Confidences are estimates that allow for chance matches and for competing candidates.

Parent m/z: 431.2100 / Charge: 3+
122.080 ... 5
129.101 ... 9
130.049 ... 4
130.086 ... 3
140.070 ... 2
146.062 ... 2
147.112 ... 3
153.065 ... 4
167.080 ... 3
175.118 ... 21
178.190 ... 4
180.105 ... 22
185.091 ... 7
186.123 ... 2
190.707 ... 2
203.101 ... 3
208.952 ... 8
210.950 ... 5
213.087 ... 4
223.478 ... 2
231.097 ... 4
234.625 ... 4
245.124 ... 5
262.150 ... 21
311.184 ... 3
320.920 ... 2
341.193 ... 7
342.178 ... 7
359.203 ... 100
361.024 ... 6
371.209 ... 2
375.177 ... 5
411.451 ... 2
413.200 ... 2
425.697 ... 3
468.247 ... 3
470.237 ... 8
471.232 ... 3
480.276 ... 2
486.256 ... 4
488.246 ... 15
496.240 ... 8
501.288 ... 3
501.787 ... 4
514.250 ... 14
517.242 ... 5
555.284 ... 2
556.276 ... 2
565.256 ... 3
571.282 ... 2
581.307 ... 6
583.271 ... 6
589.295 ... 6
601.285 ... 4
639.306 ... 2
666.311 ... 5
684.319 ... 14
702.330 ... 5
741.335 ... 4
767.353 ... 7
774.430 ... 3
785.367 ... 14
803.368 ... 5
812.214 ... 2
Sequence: EEIMITSEPSR 85%; or anything else 15%
Cleavages seen: 4 of 10 | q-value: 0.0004 | Source protein: Testicular spindle-associated protein SHCBP1L (SHCBP1L, Q9BZQ2) | Precursor neutral mass: 1290.608 Da
Assigned peaks:
y1 175.118
y2 262.150
y3 359.203
y3^2 180.105
y4 488.246
y2-NH3 245.124
y3-H2O 341.193
y3-NH3 342.178
y4-H2O 470.237
a2 231.097
PS-H2O internal 167.080
PS internal 185.091

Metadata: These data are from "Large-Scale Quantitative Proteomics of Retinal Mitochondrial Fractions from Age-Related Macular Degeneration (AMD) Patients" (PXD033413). Source species: Homo sapiens. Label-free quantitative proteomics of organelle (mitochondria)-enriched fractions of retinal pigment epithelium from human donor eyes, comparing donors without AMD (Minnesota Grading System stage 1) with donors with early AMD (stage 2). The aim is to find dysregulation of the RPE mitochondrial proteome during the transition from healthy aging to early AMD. The digest was prepared with trypsin. The instrument used was Orbitrap Fusion Lumos.